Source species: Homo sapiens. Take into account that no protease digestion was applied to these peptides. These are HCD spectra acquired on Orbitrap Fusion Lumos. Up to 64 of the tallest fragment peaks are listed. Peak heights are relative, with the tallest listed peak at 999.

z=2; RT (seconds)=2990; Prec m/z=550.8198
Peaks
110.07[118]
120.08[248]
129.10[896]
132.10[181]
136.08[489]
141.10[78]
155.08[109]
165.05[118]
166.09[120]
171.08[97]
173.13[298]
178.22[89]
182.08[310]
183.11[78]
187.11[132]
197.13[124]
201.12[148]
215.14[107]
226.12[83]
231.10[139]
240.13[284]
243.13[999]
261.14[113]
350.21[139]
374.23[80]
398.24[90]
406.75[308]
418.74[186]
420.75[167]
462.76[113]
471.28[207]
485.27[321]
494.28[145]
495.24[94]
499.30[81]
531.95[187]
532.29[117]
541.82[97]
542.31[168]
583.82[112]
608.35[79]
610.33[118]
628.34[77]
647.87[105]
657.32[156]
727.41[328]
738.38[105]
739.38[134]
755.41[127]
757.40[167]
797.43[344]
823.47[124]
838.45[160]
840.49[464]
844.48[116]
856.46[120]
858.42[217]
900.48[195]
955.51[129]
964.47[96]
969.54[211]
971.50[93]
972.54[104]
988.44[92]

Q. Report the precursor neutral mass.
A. 1099.625 Da, which is the difference m/z − 1.00728 multiplied by 2.

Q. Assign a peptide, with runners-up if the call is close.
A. KQNKEVLEL
ID confidence: near certain

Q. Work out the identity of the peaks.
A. [(243.13, "y2-18"), (840.49, "b7"), (727.41, "b6"), (485.27, "b8^2"), (240.13, "b2-17"), (969.54, "b8"), (132.10, "y1"), (420.75, "b7^2"), (955.51, "y8-17"), (823.47, "b7-17"), (610.33, "b5-18"), (844.48, "y7"), (261.14, "y2"), (972.54, "y8"), (541.82, "prec-18^2"), (499.30, "b4"), (374.23, "y3"), (628.34, "b5")]

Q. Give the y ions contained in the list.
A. y1, y2, y3, y7 and y8.

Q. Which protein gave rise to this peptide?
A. Engulfment and cell motility protein 1 (ELMO1, Q92556), residues 632 to 640; number of other genes with the same peptide: 1.

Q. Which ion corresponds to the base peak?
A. The signal at m/z 243.13 corresponds to y2-18, namely the last 2 residues (EL), charge 1+ after loss of water.

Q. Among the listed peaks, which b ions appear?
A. b4, b5, b6, b7 and b8.